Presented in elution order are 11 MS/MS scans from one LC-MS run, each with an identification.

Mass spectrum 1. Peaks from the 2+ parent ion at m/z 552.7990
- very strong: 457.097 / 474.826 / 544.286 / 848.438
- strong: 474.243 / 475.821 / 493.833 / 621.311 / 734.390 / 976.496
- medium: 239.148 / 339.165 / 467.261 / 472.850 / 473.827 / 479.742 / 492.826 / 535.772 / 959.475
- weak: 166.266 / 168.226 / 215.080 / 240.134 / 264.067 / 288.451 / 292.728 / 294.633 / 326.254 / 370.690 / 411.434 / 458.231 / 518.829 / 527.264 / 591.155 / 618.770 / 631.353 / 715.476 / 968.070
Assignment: KQNLFGQNR
Confidence: high
Not ruled out: n/a
Modified residues: none
Calculated mass: 1103.5836 Da
Mass error: -0.1 ppm
Bonds covered: 5 of 8
Assigned peaks: 239.15 is b2-H2O | 240.13 is b2-NH3 | 467.26 is b4-NH3 | 474.24 is y4 | 544.29 is parent-NH3 2+ | 621.31 is y5 | 631.35 is b5 | 734.39 is y6 | 848.44 is y7 | 959.48 is y8-NH3 | 976.50 is y8

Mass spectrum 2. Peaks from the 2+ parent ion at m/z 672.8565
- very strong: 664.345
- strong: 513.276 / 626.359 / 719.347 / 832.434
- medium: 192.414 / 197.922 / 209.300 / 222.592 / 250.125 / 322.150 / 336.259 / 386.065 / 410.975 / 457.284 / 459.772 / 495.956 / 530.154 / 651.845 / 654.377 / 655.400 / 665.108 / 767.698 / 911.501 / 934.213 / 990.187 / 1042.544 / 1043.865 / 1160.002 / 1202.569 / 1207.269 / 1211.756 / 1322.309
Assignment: RINELPSTMQR
Confidence: fairly high
Not ruled out: n/a
Modified residues: none
Calculated mass: 1343.6980 Da
Mass error: +0.4 ppm
Bonds covered: 4 of 10
Assigned peaks: 513.28 is b4 | 626.36 is b5 | 664.35 is parent-NH3 2+ | 719.35 is y6 | 832.43 is y7 | 911.50 is b8 | 1042.54 is b9

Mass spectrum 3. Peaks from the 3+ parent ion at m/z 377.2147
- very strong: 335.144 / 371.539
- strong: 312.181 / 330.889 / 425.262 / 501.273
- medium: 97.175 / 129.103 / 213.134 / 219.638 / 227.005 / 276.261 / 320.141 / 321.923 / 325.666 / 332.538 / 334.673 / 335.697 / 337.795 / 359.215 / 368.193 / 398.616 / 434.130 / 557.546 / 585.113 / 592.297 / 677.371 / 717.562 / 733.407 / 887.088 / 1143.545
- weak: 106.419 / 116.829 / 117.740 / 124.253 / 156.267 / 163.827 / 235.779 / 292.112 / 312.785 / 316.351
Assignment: KMFNALIHR
Confidence: fairly high
Not ruled out: n/a
Modified residues: none
Calculated mass: 1128.6226 Da
Mass error: -0.3 ppm
Bonds covered: 4 of 8
Assigned peaks: 213.13 is y3 2+ | 312.18 is y2 | 371.54 is parent-NH3 3+ | 425.26 is y3 | 501.27 is y8 2+ | 592.30 is b5

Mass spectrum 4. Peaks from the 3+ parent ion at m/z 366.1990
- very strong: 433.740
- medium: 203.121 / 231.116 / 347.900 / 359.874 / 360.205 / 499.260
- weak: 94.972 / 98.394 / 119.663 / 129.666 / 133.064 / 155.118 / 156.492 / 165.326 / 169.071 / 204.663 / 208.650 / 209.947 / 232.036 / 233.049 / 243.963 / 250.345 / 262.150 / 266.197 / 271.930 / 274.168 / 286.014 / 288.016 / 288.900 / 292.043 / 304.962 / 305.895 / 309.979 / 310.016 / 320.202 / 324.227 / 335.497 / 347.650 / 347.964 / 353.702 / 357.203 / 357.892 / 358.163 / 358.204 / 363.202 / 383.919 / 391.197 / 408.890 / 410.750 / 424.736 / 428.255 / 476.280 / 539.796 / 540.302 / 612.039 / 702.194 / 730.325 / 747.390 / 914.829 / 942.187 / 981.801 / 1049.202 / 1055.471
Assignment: VMFDKITSR
Confidence: high
Not ruled out: n/a
Modified residues: none
Calculated mass: 1095.5747 Da
Mass error: +0.5 ppm
Bonds covered: 6 of 8
Assigned peaks: 203.12 is a2 | 231.12 is b2 | 262.15 is y2 | 360.21 is y6 2+ | 363.20 is y3 | 391.20 is internal-FDK | 424.74 is y7-H2O 2+ | 433.74 is y7 2+ | 476.28 is y4 | 499.26 is y8 2+

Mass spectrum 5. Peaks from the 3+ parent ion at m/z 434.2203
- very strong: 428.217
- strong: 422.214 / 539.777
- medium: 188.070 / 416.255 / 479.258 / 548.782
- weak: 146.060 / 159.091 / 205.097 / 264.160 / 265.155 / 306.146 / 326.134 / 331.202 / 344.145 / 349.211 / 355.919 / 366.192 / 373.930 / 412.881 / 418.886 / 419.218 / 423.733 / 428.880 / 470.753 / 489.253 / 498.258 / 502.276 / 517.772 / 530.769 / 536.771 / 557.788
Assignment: EVDKRVHMTW
Confidence: fairly high
Not ruled out: n/a
Modified residues: none
Calculated mass: 1299.6394 Da
Mass error: -0.2 ppm
Bonds covered: 4 of 9
Assigned peaks: 159.09 is Imm-W | 205.10 is y1 | 306.15 is y2 | 326.13 is b3-H2O | 344.15 is b3 | 423.73 is b7-H2O 2+ | 428.22 is parent-H2O 3+ | 479.26 is y7 2+ | 489.25 is b8-H2O 2+ | 498.26 is b8 2+ | 536.77 is y8 2+ | 539.78 is b9-H2O 2+ | 548.78 is b9 2+

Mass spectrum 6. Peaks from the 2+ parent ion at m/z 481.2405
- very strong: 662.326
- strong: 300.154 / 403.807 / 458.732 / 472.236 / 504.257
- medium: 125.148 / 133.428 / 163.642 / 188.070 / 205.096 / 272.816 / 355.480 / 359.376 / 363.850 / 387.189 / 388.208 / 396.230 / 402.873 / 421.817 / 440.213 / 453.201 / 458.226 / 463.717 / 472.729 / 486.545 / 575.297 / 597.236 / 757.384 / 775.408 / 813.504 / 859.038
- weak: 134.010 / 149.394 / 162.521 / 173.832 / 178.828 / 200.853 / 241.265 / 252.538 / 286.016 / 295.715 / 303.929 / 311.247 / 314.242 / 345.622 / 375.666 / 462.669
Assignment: DAISAGKNW
Confidence: high
Not ruled out: n/a
Modified residues: none
Calculated mass: 960.4665 Da
Mass error: -0.0 ppm
Bonds covered: 5 of 8
Assigned peaks: 205.10 is y1 | 300.15 is b3 | 387.19 is b4 | 388.21 is y7 2+ | 440.21 is b5-H2O | 458.23 is b5 | 472.24 is parent-H2O 2+ | 472.73 is parent-NH3 2+ | 504.26 is y4 | 575.30 is y5 | 662.33 is y6 | 757.38 is b8 | 775.41 is y7

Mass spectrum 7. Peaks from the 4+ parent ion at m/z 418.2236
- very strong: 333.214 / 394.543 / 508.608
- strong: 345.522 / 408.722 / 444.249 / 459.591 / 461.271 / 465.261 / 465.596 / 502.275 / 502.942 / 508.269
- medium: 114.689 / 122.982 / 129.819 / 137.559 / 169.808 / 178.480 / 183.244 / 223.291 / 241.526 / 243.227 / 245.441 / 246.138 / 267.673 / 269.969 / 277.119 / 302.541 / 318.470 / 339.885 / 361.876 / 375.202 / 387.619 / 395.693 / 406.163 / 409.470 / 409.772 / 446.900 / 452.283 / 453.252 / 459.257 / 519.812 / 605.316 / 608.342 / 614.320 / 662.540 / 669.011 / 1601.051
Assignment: FEEMRKAGIFQSVK
Confidence: fairly high
Not ruled out: n/a
Modified residues: none
Calculated mass: 1668.8658 Da
Mass error: -0.3 ppm
Bonds covered: 6 of 13
Assigned peaks: 277.12 is b2 | 333.21 is y3 | 406.16 is b3 | 444.25 is y4-NH3 | 461.27 is y4 | 465.26 is y12 3+ | 465.60 is y12 3+ isotope | 508.27 is y13 3+ | 508.61 is y13 3+ isotope | 605.32 is b10 2+ | 608.34 is y5

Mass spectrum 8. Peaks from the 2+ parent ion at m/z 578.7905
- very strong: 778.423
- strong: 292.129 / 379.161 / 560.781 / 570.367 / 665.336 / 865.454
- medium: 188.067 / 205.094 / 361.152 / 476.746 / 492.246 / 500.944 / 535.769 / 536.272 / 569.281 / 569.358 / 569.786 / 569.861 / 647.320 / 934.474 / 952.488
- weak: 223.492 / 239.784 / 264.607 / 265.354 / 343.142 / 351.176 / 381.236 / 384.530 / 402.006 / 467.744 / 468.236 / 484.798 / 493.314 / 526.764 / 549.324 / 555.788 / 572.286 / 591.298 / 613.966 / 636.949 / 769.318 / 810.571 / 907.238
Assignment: NVHQSVISSW
Confidence: high
Not ruled out: n/a
Modified residues: none
Calculated mass: 1155.5673 Da
Mass error: -0.7 ppm
Bonds covered: 5 of 9
Assigned peaks: 292.13 is y2 | 351.18 is b3 | 361.15 is y3-H2O | 379.16 is y3 | 467.74 is b9-H2O 2+ | 468.24 is b9-NH3 2+ | 476.75 is b9 2+ | 492.25 is y4 | 569.79 is parent-H2O 2+ | 665.34 is b6 | 778.42 is b7 | 865.45 is b8 | 934.47 is b9-H2O | 952.49 is b9

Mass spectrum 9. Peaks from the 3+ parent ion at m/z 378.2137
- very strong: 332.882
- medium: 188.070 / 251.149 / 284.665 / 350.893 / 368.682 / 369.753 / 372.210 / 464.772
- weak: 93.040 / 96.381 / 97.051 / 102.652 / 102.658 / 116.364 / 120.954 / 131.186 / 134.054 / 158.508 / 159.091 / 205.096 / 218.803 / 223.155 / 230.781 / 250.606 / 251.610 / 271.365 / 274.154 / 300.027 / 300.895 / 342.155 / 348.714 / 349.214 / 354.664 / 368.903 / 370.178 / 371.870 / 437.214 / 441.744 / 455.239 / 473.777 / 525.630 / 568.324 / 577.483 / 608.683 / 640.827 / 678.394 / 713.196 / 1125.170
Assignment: HIADKLLHW
Confidence: high
Not ruled out: n/a
Modified residues: none
Calculated mass: 1131.6189 Da
Mass error: +0.3 ppm
Bonds covered: 6 of 8
Assigned peaks: 159.09 is Imm-W | 205.10 is y1 | 223.16 is a2 | 251.15 is b2 | 274.15 is b5-H2O 2+ | 284.67 is y4 2+ | 342.16 is y2 | 348.71 is y5 2+ | 372.21 is parent-H2O 3+ | 437.21 is b4 | 441.74 is y7 2+ | 455.24 is y3 | 464.77 is b8 2+ | 568.32 is y4 | 678.39 is b6

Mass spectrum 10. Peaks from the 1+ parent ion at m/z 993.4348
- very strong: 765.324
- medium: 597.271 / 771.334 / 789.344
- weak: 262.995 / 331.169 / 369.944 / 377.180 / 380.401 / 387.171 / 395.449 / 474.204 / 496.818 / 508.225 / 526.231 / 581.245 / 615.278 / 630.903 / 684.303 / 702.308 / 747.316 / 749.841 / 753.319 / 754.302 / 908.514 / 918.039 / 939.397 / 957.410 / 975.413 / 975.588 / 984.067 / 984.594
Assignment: EVPSMASSW
Confidence: high
Not ruled out: n/a
Modified residues: none
Calculated mass: 992.4273 Da
Mass error: +0.2 ppm
Bonds covered: 5 of 8
Assigned peaks: 387.17 is internal-PSMA | 474.20 is internal-PSMAS | 526.23 is b5-H2O | 581.25 is y5 | 597.27 is b6-H2O | 615.28 is b6 | 684.30 is b7-H2O | 702.31 is b7 | 747.32 is y7-H2O | 765.32 is y7 | 771.33 is b8-H2O | 789.34 is b8 | 975.41 is parent-H2O

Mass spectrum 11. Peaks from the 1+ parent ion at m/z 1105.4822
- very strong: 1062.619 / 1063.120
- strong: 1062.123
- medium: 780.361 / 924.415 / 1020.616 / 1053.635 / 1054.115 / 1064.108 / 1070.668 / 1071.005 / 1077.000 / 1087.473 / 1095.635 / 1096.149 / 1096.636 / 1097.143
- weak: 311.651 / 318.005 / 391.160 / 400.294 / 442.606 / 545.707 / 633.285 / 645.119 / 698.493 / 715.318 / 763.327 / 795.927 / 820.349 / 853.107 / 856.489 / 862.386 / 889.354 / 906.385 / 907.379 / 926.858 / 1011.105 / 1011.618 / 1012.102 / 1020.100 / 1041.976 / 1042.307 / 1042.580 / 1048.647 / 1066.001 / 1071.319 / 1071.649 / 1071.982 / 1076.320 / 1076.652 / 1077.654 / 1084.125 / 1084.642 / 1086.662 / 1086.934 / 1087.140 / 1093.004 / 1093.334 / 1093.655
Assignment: NEFLEFGSY
Confidence: fairly high
Not ruled out: n/a
Modified residues: none
Calculated mass: 1104.4764 Da
Mass error: -1.3 ppm
Bonds covered: 5 of 8
Assigned peaks: 391.16 is b3 | 633.29 is b5 | 715.32 is y6 | 763.33 is b6-NH3 | 780.36 is b6 | 820.35 is b7-NH3 | 862.39 is y7 | 906.39 is b8-H2O | 907.38 is b8-NH3 | 924.42 is b8 | 1087.47 is parent-H2O

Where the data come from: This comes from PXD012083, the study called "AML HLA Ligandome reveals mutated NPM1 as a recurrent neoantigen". The sample comes from Homo sapiens. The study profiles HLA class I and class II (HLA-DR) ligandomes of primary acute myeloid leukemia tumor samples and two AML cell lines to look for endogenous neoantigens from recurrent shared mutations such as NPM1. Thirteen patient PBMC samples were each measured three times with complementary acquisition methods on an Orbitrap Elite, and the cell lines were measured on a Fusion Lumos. Peptides analyzed as is, no protease digest. MS/MS fragmentation: CID.